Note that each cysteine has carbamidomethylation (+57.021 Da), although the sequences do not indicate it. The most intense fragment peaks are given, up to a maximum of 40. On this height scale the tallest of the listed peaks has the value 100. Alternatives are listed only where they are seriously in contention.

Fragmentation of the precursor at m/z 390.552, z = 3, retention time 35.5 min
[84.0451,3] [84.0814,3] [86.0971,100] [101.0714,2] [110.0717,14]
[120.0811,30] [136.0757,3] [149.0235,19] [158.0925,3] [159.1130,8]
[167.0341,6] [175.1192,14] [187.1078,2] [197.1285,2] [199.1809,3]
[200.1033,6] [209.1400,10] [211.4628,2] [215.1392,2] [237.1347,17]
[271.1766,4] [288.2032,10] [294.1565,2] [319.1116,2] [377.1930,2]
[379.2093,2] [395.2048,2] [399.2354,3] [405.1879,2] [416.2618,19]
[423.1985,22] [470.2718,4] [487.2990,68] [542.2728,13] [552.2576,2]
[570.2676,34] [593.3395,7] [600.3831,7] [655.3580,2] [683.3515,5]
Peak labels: 84.05: immonium E-H2O, 86.10: immonium L/I, 101.07: immonium Q, 110.07: immonium H, 120.08: immonium F, 158.09: y1-NH3, 175.12: y1, 200.10: internal-AQ, 209.14: a2, 237.13: b2, 271.18: y2-NH3, 288.20: y2, 294.16: b3, 395.20: a4, 399.24: y3-NH3, 405.19: b4-H2O, 416.26: y3, 423.20: b4, 470.27: y4-NH3, 487.30: y4, 542.27: a5, 552.26: b5-H2O, 570.27: b5, 600.38: y5, 655.36: a6, 683.35: b6
Candidate: HVGEFIAQLR (99%)
Matched intensity: 87%
Backbone bonds with an ion: 8 of 9
Protein: Mg-dependent DNase (H16_A1573, Q0KBB6)
Location: 227-236
Protein's organism: Cupriavidus necator
Residues whose order the peaks leave open: H1-V2

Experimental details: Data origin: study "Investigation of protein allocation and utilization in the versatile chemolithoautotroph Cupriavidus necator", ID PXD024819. Organism: Cupriavidus necator H16. Sample details: strain: H16 (DSM 428); genome: GCA_000009285.2; material: whole cells; setting: chemostat steady state; medium: minimal medium, ammonium limitation (fructose carbon source); dilution rate: 0.25 per hour. The peptides come from proteins digested with trypsin. Fragment spectra were generated by HCD and measured on Q Exactive HF.